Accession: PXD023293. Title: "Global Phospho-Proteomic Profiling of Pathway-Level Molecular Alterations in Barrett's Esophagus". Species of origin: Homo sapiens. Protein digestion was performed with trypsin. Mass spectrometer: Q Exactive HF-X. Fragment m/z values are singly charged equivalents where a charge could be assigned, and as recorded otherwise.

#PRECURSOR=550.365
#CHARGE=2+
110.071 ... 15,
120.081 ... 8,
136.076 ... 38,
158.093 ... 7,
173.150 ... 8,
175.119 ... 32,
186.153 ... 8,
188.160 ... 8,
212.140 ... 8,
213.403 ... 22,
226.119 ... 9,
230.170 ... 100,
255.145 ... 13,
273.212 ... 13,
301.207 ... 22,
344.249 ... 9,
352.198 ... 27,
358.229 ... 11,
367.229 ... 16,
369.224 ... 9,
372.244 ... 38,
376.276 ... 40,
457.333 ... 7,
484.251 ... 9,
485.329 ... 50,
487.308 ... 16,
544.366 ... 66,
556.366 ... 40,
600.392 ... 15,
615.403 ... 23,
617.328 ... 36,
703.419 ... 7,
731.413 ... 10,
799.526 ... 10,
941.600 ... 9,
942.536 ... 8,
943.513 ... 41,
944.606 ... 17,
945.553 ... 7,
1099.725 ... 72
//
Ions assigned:
mz,ion
230.17,intact tag
273.21,a1
301.21,b1
344.25,a2
372.24,b2
376.28,y1
457.33,a3
485.33,b3
544.37,y3
556.37,b4
615.40,y4
799.53,y6
1099.73,prec
Top hit: [TMT6plex]-AALAPAK[TMT6plex] - 95%
Modified residues: a TMT 6/10/11-plex tag on the N-terminus and a TMT 6/10/11-plex tag on K7
Explained intensity: 54%
Backbone bonds with an ion: 5 of 6
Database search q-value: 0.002
Organism: Homo sapiens
Order taken from the database: P5-A6